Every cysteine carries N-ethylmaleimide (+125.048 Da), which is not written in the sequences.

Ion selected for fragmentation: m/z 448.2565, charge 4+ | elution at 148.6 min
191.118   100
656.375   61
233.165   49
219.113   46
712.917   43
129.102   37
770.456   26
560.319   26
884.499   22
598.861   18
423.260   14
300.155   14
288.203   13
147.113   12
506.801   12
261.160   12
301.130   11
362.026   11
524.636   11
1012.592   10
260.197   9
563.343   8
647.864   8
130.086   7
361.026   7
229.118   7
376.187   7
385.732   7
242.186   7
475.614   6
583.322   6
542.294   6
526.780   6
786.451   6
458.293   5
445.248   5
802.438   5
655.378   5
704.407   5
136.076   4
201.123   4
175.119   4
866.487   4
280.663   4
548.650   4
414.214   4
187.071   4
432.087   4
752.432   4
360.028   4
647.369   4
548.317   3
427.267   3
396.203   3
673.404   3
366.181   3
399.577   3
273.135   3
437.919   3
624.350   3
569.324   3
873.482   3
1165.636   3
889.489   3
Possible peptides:
* FAFLDALKNPLHYLK - 0.99
Precursor error: +2.4 ppm; Share of listed intensity explained: 87%; Bonds covered: 14 of 14; Taxon: Drosophila melanogaster; Measured neutral mass: 1788.997 Da
Annotation: y1-H2O+ (129.10); y1-NH3+ (130.09); imm. Y (136.08); y1+ (147.11); internal DA (187.07); a2+ (191.12); internal LD-CO (201.12); b2+ (219.11); internal LD (229.12); internal FL-CO (233.17); y2-H2O+ (242.19); y2+ (260.20); internal FL (261.16); internal HY-CO (273.14); y4++ (280.66); internal LDA (300.16); internal HY (301.13); b3+ (366.18); internal FLD (376.19); y6++ (385.73); y10+++ (399.58); internal LHY (414.21); y3+ (423.26); internal ALKN (427.27); y11+++ (437.92); b8-NH3++ (445.25); y12+++ (475.61); y8++ (506.80); y13+++ (524.64); y14+++ (548.32); y14+++ isotope (548.65); y4+ (560.32); y9++ (563.34); y10++ (598.86); internal PLHYL (624.35); y11-H2O++ (647.37); y11-NH3++ (647.86); y11++ (656.38); y5+ (673.40); y12-NH3++ (704.41); y12++ (712.92); y6+ (770.46); y13++ (786.45); y7+ (884.50); b8-NH3+ (889.49); y8+ (1012.59)

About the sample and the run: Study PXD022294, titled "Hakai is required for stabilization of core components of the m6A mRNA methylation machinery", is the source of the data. Organism(s): Drosophila melanogaster. Conditions of this sample: strain: S2R+; material: cells; silac mix: Hakai knockdown (heavy) vs lacZ control knockdown (light), forward. Peptides were produced with trypsin as the protease. Instrument: Q Exactive Plus; fragmentation: HCD.